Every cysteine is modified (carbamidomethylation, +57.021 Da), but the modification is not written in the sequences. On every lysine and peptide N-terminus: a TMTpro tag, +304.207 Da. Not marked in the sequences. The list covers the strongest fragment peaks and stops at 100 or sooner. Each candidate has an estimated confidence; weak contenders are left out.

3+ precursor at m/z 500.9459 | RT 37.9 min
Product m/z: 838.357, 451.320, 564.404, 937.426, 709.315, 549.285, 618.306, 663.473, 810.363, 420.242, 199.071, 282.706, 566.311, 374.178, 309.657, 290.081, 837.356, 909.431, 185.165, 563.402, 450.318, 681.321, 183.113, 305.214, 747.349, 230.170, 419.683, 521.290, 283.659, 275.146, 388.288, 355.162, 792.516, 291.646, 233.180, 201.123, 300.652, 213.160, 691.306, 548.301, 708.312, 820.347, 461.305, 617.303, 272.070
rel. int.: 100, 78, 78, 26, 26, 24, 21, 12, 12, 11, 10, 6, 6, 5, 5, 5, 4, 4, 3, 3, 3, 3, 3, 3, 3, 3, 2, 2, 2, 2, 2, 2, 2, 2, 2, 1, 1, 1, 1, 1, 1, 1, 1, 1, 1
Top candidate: DECEVLK (near certain, 99%)
Modifications: only the fixed ones
Theoretical neutral mass: 1499.8151 Da
Matched intensity: 82%
Protein match: AP-3 complex subunit delta-1 (Ap3d1, O54774)
Organism: Mus musculus
Order taken from the database: none
Fragment matches:
* 451.32 = y1
* 564.40 = y2
* 282.71 = y2^2+
* 663.47 = y3
* 792.52 = y4
* 420.24 = b1
* 549.29 = b2
* 709.32 = b3
* 838.36 = b4
* 937.43 = b5
* 691.31 = b3-H2O
* 820.35 = b4-H2O
* 521.29 = a2
* 681.32 = a3
* 810.36 = a4
* 909.43 = a5
* 185.17 = int(VL-CO)
* 213.16 = int(VL)
* 272.07 = int(EC-H2O)
* 290.08 = int(EC)
* 305.21 = intact tag

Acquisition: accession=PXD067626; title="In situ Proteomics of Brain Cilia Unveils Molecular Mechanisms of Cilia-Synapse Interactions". The sample under study is from Mus musculus. Streptavidin bead enrichment of biotinylated proteins, on-bead trypsin digestion, TMTpro labelling, pooling, high-pH reversed-phase fractionation (6 or 12 fractions); nanoLC on Accucore C18 with FAIMS on Orbitrap Exploris 480 or Ascend, HCD MS2. Sample conditions: extract: streptavidin-enriched biotinylated proteins; fraction: fraction 3. Proteins were proteolysed with trypsin. MS2 fragmentation method: HCD.